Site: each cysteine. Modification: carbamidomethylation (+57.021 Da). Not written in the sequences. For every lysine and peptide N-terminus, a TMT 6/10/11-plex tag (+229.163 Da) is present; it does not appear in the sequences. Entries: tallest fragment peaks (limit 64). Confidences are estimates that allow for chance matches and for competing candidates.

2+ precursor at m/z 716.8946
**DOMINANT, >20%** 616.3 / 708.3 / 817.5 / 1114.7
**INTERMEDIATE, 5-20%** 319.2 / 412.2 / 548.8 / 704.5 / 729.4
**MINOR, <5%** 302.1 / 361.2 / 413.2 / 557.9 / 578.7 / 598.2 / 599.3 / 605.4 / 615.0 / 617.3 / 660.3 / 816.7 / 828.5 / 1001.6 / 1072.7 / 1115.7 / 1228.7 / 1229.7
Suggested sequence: MPFVIPSINW - 99%
PTMs: only the fixed ones
Elemental formula: C67[13C]4H106N13[15N]O15S
Theoretical neutral mass: 1431.7787 Da
Error: -2.9 ppm
Matched intensity: 83%
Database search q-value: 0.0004
Source protein: Bile acid-CoA:amino acid N-acyltransferase (Baat, Q63276)
Position in protein: 377-386
Protein's organism: Rattus norvegicus
Observed mass: 1431.775 Da
Peptide ends: one end was not made by the enzyme
Residues whose order the peaks leave open: P2-F3, P6-S7
Assignments: {"b5": 817.5, "y5": 616.3, "b8": 1114.7, "b4": 704.5, "y6": 729.4, "y2": 319.2, "y5 iso1": 617.3, "y9": 1072.7, "b9": 1228.7, "b3": 605.4, "y7": 828.5, "b9 iso1": 1229.7, "y2-17": 302.1, "b7": 1001.6, "b1": 361.2, "b8 iso1": 1115.7}

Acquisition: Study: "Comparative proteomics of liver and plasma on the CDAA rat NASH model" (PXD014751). This sample is of Rattus norvegicus origin. The sample: strain: Han Wistar (RjHan:WI); time: 12 weeks on diet; diet: CDAA and CSAA animals mixed in one TMT plex. Digest: trypsin. Data were collected with CID fragmentation on Orbitrap Fusion Lumos. Fragments were measured at unit resolution, so match them within 0.5 m/z.